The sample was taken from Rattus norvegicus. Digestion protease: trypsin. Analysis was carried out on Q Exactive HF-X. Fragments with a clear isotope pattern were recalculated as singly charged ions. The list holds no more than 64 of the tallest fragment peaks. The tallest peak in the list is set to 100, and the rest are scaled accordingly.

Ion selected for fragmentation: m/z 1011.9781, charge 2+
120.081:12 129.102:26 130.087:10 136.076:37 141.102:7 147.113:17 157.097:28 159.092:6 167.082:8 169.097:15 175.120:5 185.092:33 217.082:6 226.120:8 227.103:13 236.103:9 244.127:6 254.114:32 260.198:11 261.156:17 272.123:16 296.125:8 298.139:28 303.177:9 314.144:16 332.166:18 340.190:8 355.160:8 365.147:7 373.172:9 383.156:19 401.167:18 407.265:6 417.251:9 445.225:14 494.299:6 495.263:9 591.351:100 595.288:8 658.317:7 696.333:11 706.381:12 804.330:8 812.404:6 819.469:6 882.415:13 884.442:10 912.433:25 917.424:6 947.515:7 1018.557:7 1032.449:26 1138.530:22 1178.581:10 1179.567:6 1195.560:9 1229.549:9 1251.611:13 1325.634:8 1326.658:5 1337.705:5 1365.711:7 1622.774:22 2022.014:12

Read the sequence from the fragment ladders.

Given a precursor m/z of 1011.9781 and a charge of 2+, the neutral mass equals 2021.942 Da.

y ladder (C-terminus first), start = water + proton (19.018):
y1 147.113: +128.095 = K
y2 260.198: +113.085 = L/I
y3 407.265: +147.067 = F
y4 494.299: +87.034 = S
y5 591.351: +97.052 = P
y6 706.381: +115.030 = D
y7 819.469: +113.088 = L/I
y8 947.515: +128.046 = Q
y9 1018.557: +71.042 = A
y10 1178.581: +160.024 = C(+57.02)
y11 1325.634: +147.053 = F
y? 1622.774: +297.140 = a gap of unknown composition
Beyond the last y ion, up to the whole peptide (MH+): 400.17 = a gap of unknown composition

In the b series, reading runs from the N-terminus and begins at a proton (1.007):
b2 185.092: +184.085 = a gap that fits P + S (order open)
b3 272.123: +87.031 = S
b4 401.167: +129.044 = E

Reading, N- to C-terminus: (184.085 Da)SE(297.140 Da)FC[Carbamidomethyl]AQLDPSFLK (unresolved stretches are given as masses). L = Leu or Ile.

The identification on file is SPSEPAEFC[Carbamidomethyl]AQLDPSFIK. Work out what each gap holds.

184.085 = SP (calculated 184.085)
297.140 = PAE (calculated 297.132)
Peptide mass: 2021.940 Da (calculated).

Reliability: firm
Labelled peaks: 120.081 imm F, 129.102 y1-H2O, 130.087 y1-NH3, 141.102 int. PA-CO, 147.113 y1, 157.097 a2, 167.082 b2-H2O, 169.097 int. PA, 185.092 b2, 217.082 int. SE, 227.103 int. EP, 244.127 a3, 254.114 b3-H2O, 260.198 y2, 272.123 b3, 298.139 int. EPA, 373.172 a4, 383.156 b4-H2O, 401.167 b4, 407.265 y3, 494.299 y4, 591.351 y5, 706.381 y6, 819.469 y7, 947.515 y8, 1018.557 y9, 1178.581 y10, 1325.634 y11, 1622.774 y14